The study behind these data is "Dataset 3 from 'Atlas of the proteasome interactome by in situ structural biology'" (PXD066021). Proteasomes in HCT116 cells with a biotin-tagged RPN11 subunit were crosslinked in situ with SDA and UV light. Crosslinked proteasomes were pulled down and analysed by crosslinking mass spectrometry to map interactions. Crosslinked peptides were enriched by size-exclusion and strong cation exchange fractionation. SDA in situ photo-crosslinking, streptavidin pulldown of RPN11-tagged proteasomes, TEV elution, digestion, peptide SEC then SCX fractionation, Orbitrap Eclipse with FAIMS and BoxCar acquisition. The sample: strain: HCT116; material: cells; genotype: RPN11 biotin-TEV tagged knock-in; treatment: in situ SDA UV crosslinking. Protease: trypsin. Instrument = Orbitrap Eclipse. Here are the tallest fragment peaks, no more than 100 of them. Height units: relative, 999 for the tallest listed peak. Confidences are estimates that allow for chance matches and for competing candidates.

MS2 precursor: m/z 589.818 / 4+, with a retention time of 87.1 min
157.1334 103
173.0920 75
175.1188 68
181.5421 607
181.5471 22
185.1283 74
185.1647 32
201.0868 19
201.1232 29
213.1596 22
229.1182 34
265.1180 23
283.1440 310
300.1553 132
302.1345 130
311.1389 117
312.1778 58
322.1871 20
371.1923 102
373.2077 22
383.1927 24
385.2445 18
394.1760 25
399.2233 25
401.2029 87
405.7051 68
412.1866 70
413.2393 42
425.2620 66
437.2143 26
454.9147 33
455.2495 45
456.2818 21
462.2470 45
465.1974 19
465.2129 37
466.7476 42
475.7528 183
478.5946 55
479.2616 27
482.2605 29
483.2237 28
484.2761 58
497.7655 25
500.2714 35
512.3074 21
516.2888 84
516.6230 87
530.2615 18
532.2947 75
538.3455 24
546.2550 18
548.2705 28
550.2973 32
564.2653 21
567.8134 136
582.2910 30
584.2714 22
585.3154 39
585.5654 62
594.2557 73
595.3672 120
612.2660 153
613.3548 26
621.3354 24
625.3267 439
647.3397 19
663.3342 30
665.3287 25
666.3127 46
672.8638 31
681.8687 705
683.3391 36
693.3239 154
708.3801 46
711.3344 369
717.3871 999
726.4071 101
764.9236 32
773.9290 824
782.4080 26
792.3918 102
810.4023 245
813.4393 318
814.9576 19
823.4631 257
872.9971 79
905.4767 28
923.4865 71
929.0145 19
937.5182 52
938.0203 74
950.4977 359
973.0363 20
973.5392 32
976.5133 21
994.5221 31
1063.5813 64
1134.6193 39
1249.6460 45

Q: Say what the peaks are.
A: LA-28 internal at 157.1334, TA internal at 173.0920, y1 at 175.1188, LA internal at 185.1283, VL-28 internal at 185.1647, AE internal at 201.0868, EV-28 internal at 201.1232, VL internal at 213.1596, EV internal at 229.1182, YT internal at 265.1180, a2 at 283.1440, AEV internal at 300.1553, TAE internal at 302.1345, b2 at 311.1389, y2 at 312.1778, AIH internal at 322.1871, ALDA internal at 371.1923, b3-18 at 394.1760, AEVV internal at 399.2233, TAEV internal at 401.2029, b3 at 412.1866, LALD internal at 413.2393, y3 at 425.2620, DAIH internal at 437.2143, y12^3 at 454.9147, y12^3 13C at 455.2495, YTAE internal at 465.1974, b4-18 at 465.2129, y8-18^2 at 466.7476, y8^2 at 475.7528, y13^3 at 478.5946, b4 at 483.2237, y14^3 at 516.2888, y14^3 13C at 516.6230, y9^2 at 532.2947, y4 at 538.3455, y10^2 at 567.8134, a5 at 584.2714, prec-18^4 at 585.3154, prec-17^4 at 585.5654, b5-18 at 594.2557, y5 at 595.3672, b5 at 612.2660, y11^2 at 625.3267, y12-18^2 at 672.8638, y12^2 at 681.8687, a6 at 683.3391, b6-18 at 693.3239, y13-18^2 at 708.3801, b6 at 711.3344, y13^2 at 717.3871, y6 at 726.4071, y14-18^2 at 764.9236, y14^2 at 773.9290, a7 at 782.4080, b7-18 at 792.3918, b7 at 810.4023, y7 at 813.4393, y15-17^2 at 814.9576, y15^2 at 823.4631, y16^2 at 872.9971, b8-18 at 905.4767, b8 at 923.4865, y17^2 at 937.5182, y17^2 13C at 938.0203, y8 at 950.4977, y18^2 at 973.0363, y18^2 13C at 973.5392, b9-18 at 976.5133, b9 at 994.5221, y9 at 1063.5813, y10 at 1134.6193, y11 at 1249.6460

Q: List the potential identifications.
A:
1. FYTAEVVLALDAIHSMGLIHR, very strong

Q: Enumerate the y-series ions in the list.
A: y1, y2, y3, y4, y5, y6, y7, y8, y9, y10, y11, y12, y13, y14, y15, y16, y17 and y18.

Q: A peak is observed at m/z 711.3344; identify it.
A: The annotation at m/z 711.3344 is b6, which stands for the first 6 residues (FYTAEV), charge 1+.

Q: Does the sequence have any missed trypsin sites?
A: None were missed.

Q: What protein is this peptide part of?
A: Rho-associated protein kinase 2 (ROCK2, O75116), residues 193 to 213.